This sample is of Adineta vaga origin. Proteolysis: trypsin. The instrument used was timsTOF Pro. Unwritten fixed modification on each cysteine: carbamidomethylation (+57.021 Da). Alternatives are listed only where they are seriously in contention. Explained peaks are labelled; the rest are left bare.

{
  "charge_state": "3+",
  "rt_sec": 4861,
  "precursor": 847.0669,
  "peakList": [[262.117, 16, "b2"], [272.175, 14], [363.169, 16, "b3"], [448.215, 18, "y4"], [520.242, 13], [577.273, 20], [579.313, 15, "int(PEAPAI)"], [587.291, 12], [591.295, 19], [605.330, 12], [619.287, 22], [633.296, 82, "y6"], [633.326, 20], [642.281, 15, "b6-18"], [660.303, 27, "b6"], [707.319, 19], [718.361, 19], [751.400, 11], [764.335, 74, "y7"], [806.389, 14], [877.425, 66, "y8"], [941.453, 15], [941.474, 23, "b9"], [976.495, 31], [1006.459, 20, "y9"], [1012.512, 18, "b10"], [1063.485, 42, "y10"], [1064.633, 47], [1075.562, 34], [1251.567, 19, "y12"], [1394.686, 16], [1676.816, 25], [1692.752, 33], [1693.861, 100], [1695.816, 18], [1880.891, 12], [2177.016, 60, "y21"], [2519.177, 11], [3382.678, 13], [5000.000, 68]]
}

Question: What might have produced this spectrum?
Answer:
- NFTPEAPAIAEFSTGEIMGQSADR 99%
Probable second peptide in the scan: WVDGFIVAVEADSSAK (2+, m/z 847.43): 707.319 = y7, 718.361 = b6, 806.389 = y8, 976.495 = y10